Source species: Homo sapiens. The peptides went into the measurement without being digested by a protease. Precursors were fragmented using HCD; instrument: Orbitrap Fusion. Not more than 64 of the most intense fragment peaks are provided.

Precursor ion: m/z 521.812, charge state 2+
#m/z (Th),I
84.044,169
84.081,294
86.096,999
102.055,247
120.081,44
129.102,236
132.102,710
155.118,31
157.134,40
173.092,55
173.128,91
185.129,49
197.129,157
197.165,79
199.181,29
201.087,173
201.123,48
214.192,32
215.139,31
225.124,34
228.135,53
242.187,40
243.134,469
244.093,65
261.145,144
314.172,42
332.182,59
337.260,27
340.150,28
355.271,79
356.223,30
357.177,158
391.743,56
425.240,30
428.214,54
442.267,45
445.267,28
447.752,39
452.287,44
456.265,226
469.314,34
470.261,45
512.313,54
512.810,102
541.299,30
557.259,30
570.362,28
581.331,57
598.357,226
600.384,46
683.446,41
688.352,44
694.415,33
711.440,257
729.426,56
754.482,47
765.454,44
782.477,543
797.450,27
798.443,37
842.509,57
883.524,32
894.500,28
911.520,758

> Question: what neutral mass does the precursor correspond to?
1041.609 Da. Working: subtract the proton mass 1.00728 from the m/z, then multiply by 2.

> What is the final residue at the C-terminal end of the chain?
Leucine or isoleucine, symbol L/I.

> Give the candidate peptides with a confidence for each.
  KILNELAEL [99%]

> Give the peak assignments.
- E-H2O immonium, 84.044
- K-NH3 immonium, 84.081
- L/I immonium, 86.096
- E immonium, 102.055
- y(1), 132.102
- internal LA-CO, 157.134
- internal AE-CO, 173.092
- internal LA, 185.129
- internal AE, 201.087
- a(2), 214.192
- internal LN, 228.135
- b(2), 242.187
- y(2)-H2O, 243.134
- internal NE, 244.093
- y(2), 261.145
- y(3)-H2O, 314.172
- y(3), 332.182
- b(3)-H2O, 337.260
- b(3), 355.271
- b(6)²⁺, 356.223
- internal LNE, 357.177
- b(7)²⁺, 391.743
- internal NELA, 428.214
- y(4), 445.267
- b(8)-NH3²⁺, 447.752
- b(4)-NH3, 452.287
- b(8)²⁺, 456.265
- b(4), 469.314
- internal ILNE, 470.261
- parent-H2O²⁺, 512.810
- a(5), 570.362
- b(5)-NH3, 581.331
- b(5), 598.357
- a(6), 683.446
- y(6), 688.352
- b(6)-NH3, 694.415
- b(6), 711.440
- a(7), 754.482
- b(7)-NH3, 765.454
- b(7), 782.477
- a(8), 883.524
- b(8)-NH3, 894.500
- b(8), 911.520

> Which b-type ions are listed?
b2, b3, b4, b5, b6, b7 and b8.

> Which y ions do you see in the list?
y1, y2, y3, y4 and y6.

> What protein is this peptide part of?
Protein diaphanous homolog 2 (DIAPH2, O60879), residues 759 to 767.